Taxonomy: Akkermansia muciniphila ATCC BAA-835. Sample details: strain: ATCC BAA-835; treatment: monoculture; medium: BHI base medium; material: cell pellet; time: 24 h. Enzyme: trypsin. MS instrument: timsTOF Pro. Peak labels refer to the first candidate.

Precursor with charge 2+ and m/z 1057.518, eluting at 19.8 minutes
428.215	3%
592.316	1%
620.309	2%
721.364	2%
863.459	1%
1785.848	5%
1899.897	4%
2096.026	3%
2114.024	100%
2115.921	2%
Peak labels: y7 at 863.459; y16 at 1785.848; y17 at 1899.897; b6 at 620.309; b7 at 721.364; a6 at 592.316; precursor at 2114.024
Interpretation: TLNPGHTTEGGWFVLEEAR
Match confidence: 0.90
Monoisotopic mass: 2113.0229 Da; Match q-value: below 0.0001; Measured neutral mass: 2113.021 Da; Order not shown by the fragments: T1-L2, P4-H6, T8-W12, F13-R19